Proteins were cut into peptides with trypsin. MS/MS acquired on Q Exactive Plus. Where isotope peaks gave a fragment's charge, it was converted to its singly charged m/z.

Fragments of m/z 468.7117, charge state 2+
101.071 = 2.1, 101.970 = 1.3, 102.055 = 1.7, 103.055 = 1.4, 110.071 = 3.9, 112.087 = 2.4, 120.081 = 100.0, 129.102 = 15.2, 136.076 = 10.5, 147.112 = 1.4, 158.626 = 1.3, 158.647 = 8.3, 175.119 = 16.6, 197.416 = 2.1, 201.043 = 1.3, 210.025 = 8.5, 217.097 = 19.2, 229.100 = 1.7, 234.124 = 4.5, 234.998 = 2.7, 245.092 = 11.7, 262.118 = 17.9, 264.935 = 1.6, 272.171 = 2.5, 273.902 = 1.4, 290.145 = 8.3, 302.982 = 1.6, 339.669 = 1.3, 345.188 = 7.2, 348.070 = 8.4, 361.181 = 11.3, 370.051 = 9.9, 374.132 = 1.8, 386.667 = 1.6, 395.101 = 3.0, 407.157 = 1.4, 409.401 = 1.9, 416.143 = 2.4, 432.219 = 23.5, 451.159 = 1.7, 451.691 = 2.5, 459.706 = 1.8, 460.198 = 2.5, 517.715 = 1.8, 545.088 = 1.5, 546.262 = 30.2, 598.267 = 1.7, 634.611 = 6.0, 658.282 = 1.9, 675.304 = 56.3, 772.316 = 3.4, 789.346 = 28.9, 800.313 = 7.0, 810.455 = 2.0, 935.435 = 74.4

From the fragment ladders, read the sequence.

The precursor sits at m/z 468.7117 with charge 2+, so the neutral mass is 935.409 Da.

y ladder as read from the C-terminus, with water plus a proton (19.018) as the base:
y1 175.119: +156.101 = R
y2 290.145: +115.026 = D
y3 361.181: +71.036 = A
y4 432.219: +71.038 = A
y5 546.262: +114.043 = N
y6 675.304: +129.042 = E
y7 789.346: +114.042 = N
Step from the last y ion to MH+: 147.07 = F

FNENAADR, calculated mass 935.410 Da, is the peptide that was matched.

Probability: 99%
Assigned peaks: 102.06 (Imm-E), 112.09 (Imm-R-NH3), 120.08 (Imm-F), 175.12 (y1), 234.12 (a2), 245.09 (b2-NH3), 262.12 (b2), 290.15 (y2), 361.18 (y3), 374.13 (b3-NH3), 386.67 (y7-NH3++), 432.22 (y4), 459.71 (prec-H2O++), 460.20 (prec-NH3++), 546.26 (y5), 658.28 (y6-NH3), 675.30 (y6), 772.32 (y7-NH3), 789.35 (y7)